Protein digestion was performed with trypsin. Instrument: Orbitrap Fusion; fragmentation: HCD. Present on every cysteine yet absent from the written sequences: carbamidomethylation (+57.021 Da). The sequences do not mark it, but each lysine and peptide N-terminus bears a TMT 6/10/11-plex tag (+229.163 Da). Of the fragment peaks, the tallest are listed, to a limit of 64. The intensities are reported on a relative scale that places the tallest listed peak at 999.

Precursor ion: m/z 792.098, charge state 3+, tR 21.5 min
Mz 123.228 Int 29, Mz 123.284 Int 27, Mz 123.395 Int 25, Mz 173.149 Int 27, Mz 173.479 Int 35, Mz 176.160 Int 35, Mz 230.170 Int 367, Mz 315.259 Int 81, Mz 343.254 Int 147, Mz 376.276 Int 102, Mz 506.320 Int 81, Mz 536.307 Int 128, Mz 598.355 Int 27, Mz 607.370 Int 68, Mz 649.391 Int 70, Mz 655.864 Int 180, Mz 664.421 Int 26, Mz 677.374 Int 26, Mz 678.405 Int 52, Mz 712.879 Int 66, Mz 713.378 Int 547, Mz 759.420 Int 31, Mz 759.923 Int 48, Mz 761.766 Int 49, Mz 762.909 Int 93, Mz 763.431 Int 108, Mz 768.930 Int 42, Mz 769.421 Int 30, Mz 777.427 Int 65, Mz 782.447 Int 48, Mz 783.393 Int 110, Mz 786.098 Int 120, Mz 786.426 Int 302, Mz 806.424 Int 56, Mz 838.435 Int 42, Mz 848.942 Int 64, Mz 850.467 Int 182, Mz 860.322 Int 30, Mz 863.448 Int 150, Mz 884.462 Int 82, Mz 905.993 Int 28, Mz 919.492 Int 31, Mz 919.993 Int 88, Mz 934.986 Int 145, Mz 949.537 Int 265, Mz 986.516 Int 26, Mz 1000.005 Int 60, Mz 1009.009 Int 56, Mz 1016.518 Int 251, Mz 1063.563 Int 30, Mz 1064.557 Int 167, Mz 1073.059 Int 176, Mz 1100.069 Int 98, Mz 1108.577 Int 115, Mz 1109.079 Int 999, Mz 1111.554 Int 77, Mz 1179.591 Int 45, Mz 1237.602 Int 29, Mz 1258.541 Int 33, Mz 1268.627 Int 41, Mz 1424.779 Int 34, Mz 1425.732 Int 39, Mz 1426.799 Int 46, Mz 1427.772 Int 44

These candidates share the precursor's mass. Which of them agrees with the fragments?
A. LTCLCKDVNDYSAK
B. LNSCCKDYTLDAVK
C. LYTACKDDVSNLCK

C (LYTACKDDVSNLCK).

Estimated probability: 99%
Explained peaks:
376.276	y(1) +K
536.307	y(2) +C
649.391	y(3) +L
763.431	y(4) +N
850.467	y(5) +S
949.537	y(6) +V
1064.557	y(7) +D
1179.591	y(8) +D
768.930	y(9)++ +K
848.942	y(10)++ +C
884.462	y(11)++ +A
934.986	y(12)++ +T
1016.518	y(13)++ +Y
343.254	b(1) +L
506.320	b(2) +Y
607.370	b(3) +T
678.405	b(4) +A
838.435	b(5) +C
598.355	b(6)++ +K
655.864	b(7)++ +D
713.378	b(8)++ +D
762.909	b(9)++ +V
806.424	b(10)++ +S
863.448	b(11)++ +N
919.993	b(12)++ +L
1000.005	b(13)++ +C
759.923	y(9)-H2O++
315.259	a(1)
786.098	precursor-H2O+++
786.426	precursor-NH3+++
230.170	cleaved tag